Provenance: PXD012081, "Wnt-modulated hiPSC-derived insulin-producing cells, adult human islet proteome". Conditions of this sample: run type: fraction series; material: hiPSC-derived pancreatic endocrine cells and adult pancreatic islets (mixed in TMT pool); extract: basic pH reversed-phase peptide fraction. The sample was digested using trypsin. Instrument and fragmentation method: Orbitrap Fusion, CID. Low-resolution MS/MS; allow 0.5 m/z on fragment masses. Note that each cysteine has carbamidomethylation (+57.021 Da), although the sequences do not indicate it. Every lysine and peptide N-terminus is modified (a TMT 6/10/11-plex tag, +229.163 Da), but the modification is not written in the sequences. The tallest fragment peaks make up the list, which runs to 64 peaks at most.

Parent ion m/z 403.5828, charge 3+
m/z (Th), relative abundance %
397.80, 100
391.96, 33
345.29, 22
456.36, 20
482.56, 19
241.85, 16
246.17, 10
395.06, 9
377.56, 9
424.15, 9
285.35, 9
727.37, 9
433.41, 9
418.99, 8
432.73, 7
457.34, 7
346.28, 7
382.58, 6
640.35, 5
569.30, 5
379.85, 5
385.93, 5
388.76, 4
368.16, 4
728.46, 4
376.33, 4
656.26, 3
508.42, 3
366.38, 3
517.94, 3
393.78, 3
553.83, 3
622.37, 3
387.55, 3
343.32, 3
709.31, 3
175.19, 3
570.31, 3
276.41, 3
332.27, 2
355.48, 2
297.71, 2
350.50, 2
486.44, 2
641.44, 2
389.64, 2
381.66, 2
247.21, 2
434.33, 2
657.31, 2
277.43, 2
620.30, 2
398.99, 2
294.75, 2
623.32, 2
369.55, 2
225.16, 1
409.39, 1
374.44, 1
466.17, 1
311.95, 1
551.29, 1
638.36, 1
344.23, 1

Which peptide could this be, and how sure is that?
LLPSSHVAR
Match confidence: 99%

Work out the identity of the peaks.
175.19,y1
246.17,y2
345.29,y3
241.85,y4^2+
569.30,y5
285.35,y5^2+
656.26,y6
377.56,y7^2+
343.32,b1
456.36,b2
640.35,b4
727.37,b5
432.73,b6^2+
482.56,b7^2+
517.94,b8^2+
397.80,precursor-18^3+
457.34,b2 13C
570.31,y5 13C
641.44,b4 13C
657.31,y6 13C
728.46,b5 13C

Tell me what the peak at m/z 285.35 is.
The ion at m/z 285.35 is y5^2+, corresponding to the last 5 residues (SHVAR), charge 2+.